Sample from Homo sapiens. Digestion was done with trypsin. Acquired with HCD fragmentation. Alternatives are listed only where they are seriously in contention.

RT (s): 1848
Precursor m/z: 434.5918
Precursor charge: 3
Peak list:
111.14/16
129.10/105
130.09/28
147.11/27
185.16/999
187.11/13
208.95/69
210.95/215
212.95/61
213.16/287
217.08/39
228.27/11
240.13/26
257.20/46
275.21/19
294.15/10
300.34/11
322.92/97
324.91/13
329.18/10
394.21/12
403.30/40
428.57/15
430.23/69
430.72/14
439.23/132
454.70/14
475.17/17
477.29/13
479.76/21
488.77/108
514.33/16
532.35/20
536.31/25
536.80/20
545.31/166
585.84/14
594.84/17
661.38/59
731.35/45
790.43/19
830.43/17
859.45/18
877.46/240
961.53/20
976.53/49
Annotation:
y1 +K 147.11
y2 +K 275.21
y3 +K 403.30
y4 +E 532.35
y5 +E 661.38
y6 +E 790.43
y7 +S 877.46
y7^2 439.23
y8 +V 976.53
y8^2 488.77
y9^2 +I 545.31
y10^2 +V 594.84
b2 +LV 213.16
y1-H2O 129.10
y1-NH3 130.09
y2-H2O 257.20
y4-H2O 514.33
y7-H2O 859.45
y7-H2O^2 430.23
y7-NH3^2 430.72
y8-H2O^2 479.76
y9-H2O^2 536.31
y9-NH3^2 536.80
y10-H2O^2 585.84
a2 185.16
int. VS 187.11
int. SE 217.08
int. SEEE 475.17
Suggested sequence: LVIVSEEEKKK
Confidence: 99%
Formula: C58H104N14O19
Calculated monoisotopic mass: 1300.7602 Da
Error: -5.1 ppm
Share of listed intensity explained: 80%
Source protein: Gypsy retrotransposon integrase-like protein 1 (GIN1, Q9NXP7)
Taxon: Homo sapiens
Observed mass: 1300.754 Da